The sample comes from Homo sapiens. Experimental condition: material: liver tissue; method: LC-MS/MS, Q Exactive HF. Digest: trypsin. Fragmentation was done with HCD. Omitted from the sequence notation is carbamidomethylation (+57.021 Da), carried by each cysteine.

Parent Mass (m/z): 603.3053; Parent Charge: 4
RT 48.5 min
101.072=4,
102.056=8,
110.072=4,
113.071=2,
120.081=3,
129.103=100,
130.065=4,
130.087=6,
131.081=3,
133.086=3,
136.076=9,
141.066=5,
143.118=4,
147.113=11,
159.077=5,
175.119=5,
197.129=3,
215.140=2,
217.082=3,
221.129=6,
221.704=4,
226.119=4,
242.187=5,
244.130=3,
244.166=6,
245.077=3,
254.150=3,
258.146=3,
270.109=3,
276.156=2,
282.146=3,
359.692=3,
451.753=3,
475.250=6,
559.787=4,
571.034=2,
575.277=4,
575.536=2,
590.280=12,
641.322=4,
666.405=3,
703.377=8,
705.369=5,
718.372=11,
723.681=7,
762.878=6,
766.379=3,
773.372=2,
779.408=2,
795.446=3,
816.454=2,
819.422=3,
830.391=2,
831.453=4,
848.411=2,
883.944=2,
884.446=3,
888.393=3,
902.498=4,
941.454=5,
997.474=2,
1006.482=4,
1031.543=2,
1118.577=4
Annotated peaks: 147.11: y1, 276.16: y2, 475.25: y4, 590.28: y5, 718.37: y6, 359.69: y6 2+, 831.45: y7, 902.50: y8, 451.75: y8 2+, 1031.54: y9, 1118.58: y10, 559.79: y10 2+, 641.32: y11 2+, 705.37: y12 2+, 762.88: y13 2+, 819.42: y14 2+, 883.94: y15 2+, 941.45: y16 2+, 723.68: y19 3+, 766.38: y20 3+, 242.19: b2, 773.37: b7, 129.10: y1-H2O, 130.09: y1-NH3, 258.15: y2-H2O, 997.47: y17-NH3 2+, 101.07: imm Q, 102.06: imm E, 136.08: imm Y, 884.45: y15 2+ isotope
Plausible peptides:
1) LKGTEDELDKYSEALKDAQEK [almost certain, 99%]
Formula: C103H168N26O40; Error: +0.4 ppm; Backbone bonds with an ion: 17 of 20; Order taken from the database: G3-E5, A18-Q19